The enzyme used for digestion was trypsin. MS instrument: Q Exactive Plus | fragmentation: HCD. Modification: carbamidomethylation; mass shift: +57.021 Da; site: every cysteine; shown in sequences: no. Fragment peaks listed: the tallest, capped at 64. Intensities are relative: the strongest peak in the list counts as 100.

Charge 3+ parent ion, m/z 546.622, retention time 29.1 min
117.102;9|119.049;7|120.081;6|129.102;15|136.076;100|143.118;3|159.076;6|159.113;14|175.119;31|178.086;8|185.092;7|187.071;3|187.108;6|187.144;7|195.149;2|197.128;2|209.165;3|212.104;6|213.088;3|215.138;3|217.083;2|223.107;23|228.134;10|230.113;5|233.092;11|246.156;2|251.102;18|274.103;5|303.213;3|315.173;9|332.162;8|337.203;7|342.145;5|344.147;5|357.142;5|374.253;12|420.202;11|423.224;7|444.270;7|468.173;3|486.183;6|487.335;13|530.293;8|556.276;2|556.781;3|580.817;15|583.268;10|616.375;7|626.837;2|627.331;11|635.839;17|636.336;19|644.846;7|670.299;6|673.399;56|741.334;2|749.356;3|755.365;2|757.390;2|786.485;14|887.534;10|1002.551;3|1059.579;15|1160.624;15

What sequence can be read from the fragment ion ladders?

Since the precursor at m/z 546.622 has charge 3+, its neutral mass is 1636.844 Da.

Starting from water plus a proton (19.018), the y series reads from the C-terminus:
y1 175.119: +156.101 = R
y2 303.213: +128.094 = K
y3 374.253: +71.040 = A
y4 487.335: +113.082 = L/I
y5 616.375: +129.040 = E
y6 673.399: +57.024 = G
y7 786.485: +113.086 = L/I
y8 887.534: +101.049 = T
y9 1002.551: +115.017 = D
y10 1059.579: +57.028 = G
y11 1160.624: +101.045 = T
From the last y ion to the intact peptide (MH+): 477.23 = an open gap

Sequence with mass gaps: {477.23}TGDTLGELAKR. Mass does not tell L from I, so L stands for either.

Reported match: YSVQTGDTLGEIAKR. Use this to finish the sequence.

YSVQ weighs 477.222, for the gap of 477.23.
Whole peptide: calculated 1636.842 Da, measured 1636.844.

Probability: 99%
Peak labels:
mz,ion
136.076,Y immonium
159.076,TG internal
159.113,SV-CO internal
175.119,y1+
187.071,GE internal
187.108,SV internal
187.144,TL-CO internal
197.128,TL-H2O internal
212.104,QT-H2O internal
215.138,TL internal
217.083,DT internal
223.107,a2+
228.134,VQ internal
230.113,QT internal
233.092,b2-H2O+
251.102,b2+
274.103,TGD internal
303.213,y2+
332.162,b3-H2O+
337.203,y6++
374.253,y3+
444.270,y8++
487.335,y4+
530.293,y10++
580.817,y11++
616.375,y5+
635.839,y12-H2O++
636.336,y12-NH3++
644.846,y12++
673.399,y6+
786.485,y7+
887.534,y8+
1002.551,y9+
1059.579,y10+
1160.624,y11+